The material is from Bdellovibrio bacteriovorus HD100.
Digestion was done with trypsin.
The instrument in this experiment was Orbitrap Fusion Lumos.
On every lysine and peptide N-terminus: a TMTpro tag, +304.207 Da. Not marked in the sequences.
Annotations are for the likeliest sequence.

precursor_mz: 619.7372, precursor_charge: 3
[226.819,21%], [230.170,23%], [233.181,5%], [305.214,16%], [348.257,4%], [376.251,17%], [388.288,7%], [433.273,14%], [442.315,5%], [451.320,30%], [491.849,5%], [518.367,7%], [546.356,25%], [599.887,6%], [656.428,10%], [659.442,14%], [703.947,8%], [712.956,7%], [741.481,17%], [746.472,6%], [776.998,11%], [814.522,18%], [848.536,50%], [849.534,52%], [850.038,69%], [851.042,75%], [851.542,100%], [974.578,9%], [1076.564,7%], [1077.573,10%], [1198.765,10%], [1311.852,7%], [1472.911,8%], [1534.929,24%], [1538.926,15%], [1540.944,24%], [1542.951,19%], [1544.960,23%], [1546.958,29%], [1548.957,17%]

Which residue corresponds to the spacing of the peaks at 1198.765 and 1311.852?
Delta = 113.087; match: leucine or isoleucine (L/I) (residue mass 113.084).

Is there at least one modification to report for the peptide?
Modifications to report: none.

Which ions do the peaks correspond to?
451.320 is y1, 442.315 is y2++, 491.849 is y3++, 1198.765 is y5, 599.887 is y5++, 1311.852 is y6, 656.428 is y6++, 741.481 is y8++, 376.251 is b1, 433.273 is b2, 546.356 is b3, 659.442 is b4, 746.472 is b5, 974.578 is b7, 703.947 is b8++, 348.257 is a1, 518.367 is a3, 305.214 is tag ion

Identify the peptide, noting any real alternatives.
AGILSEVKK 0.99

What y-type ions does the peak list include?
y1, y2, y3, y5, y6 and y8.

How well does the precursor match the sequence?
Error -1.0 ppm vs. calculated m/z 619.7378.